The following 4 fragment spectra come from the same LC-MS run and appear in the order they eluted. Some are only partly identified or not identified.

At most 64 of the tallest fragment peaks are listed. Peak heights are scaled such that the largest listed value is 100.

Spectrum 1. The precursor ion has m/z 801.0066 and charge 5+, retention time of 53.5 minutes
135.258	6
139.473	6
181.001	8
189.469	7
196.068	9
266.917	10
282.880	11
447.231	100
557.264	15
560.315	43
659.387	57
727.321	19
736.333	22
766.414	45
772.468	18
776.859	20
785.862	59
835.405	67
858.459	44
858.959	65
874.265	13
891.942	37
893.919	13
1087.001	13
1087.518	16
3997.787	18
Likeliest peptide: RVMDMLHSMGPDTVVITSSDLPSPQGSNYLIVLGSQR
Assignment confidence: strong, 90%
Mods: none
Chemical formula: C171H282N48O56S3
Calculated mass: 3999.9856 Da
Precursor mass error: +2.7 ppm
Precursor neutral mass: 3999.997 Da
Assignments: y4 at 447.231; y5 at 560.315; y6 at 659.387; y7 at 772.468; y14++ at 766.414; y16++ at 858.459; b13++ at 736.333; b14++ at 785.862; b15++ at 835.405; b15+++ at 557.264; b16++ at 891.942; b20++ at 1087.001; b13-H2O++ at 727.321; b14-H2O++ at 776.859; y16++ isotope at 858.959

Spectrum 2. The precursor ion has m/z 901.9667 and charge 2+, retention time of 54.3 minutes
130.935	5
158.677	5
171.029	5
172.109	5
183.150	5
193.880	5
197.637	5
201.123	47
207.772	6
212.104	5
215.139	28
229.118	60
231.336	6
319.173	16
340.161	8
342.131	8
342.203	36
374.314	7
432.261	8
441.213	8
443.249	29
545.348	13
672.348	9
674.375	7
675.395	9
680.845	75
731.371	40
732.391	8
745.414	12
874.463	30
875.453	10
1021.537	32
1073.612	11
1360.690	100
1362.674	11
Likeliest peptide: DIITPNQFEAELLSGR
Assignment confidence: very strong, 99%
Mods: none
Chemical formula: C79H127N21O27
Calculated mass: 1801.9210 Da
Precursor mass error: -1.2 ppm
Precursor neutral mass: 1801.919 Da
Assignments: y3 at 319.173; y4 at 432.261; y5 at 545.348; y6 at 674.375; y7 at 745.414; y8 at 874.463; y9 at 1021.537; y12 at 1360.690; y12++ at 680.845; y13++ at 731.371; b2 at 229.118; b3 at 342.203; b4 at 443.249; a2 at 201.123; int(PN) at 212.104; int(IT) at 215.139; int(PNQ) at 340.161

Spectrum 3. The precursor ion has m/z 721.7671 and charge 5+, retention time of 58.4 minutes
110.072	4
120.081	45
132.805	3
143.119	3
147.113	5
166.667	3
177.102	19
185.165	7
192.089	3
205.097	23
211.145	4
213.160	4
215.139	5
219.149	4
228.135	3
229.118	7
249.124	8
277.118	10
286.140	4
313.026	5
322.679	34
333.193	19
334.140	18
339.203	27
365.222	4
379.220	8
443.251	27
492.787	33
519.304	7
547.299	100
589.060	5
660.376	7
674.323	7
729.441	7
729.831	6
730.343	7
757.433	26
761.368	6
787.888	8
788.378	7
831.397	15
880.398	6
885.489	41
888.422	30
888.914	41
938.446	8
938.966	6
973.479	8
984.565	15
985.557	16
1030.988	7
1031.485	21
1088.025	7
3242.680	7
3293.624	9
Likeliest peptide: RAATFPLQVLGFEIDAVN(deam)SVQFSNHTGYAHWK
Assignment confidence: moderate, 80%
Close rivals: RAATFPLQVLGFEIDAVNSVQ(deam)FSNHTGYAHWK - very weak, 5%
Precursor neutral mass: 3603.799 Da
Assignments (first sequence): y1 at 147.113; y2 at 333.193; y6 at 761.368; y11++ at 674.323; y13++ at 787.888; y14++ at 831.397; y15++ at 888.914; y16++ at 938.446; y18++ at 1031.485; y19++ at 1088.025; b5 at 547.299; b6++ at 322.679; b7 at 757.433; b7++ at 379.220; b8 at 885.489; b8++ at 443.251; b9 at 984.565; b9++ at 492.787; y12-NH3++ at 729.831; y15-NH3++ at 880.398; a5 at 519.304; a7 at 729.441; int(GF-CO) at 177.102; int(VL-CO) at 185.165; int(GF) at 205.097; int(PL) at 211.145; int(VL) at 213.160; int(QV) at 228.135; int(ID) at 229.118; int(TF) at 249.124; int(FE) at 277.118; int(DAV) at 286.140; int(GFE) at 334.140; int(PLQ) at 339.203; imm H at 110.072; imm F at 120.081

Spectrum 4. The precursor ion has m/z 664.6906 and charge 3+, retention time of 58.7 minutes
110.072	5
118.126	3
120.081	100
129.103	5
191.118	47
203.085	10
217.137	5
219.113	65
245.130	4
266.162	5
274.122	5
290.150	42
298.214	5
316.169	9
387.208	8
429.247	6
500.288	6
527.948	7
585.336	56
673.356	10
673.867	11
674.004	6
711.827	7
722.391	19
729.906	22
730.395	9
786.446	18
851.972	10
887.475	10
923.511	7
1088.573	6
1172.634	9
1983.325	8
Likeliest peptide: FAAMLLAWTHKHPNNLK
Assignment confidence: strong, 90%
Mods: none
Chemical formula: C93H142N26O21S
Calculated mass: 1991.0564 Da
Precursor mass error: -3.2 ppm
Precursor neutral mass: 1991.050 Da
Assignments: y5 at 585.336; y6 at 722.391; y11++ at 673.356; y12++ at 729.906; y13++ at 786.446; y14++ at 851.972; y15++ at 887.475; b2 at 219.113; b3 at 290.150; y1-H2O at 129.103; a2 at 191.118; int(AM) at 203.085; int(ML-CO) at 217.137; int(ML) at 245.130; int(HK) at 266.162; int(AAM) at 274.122; int(LLA) at 298.214; int(AML) at 316.169; int(AAML) at 387.208; imm H at 110.072; imm F at 120.081

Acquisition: The sample was obtained from Homo sapiens. Fragmentation type: HCD.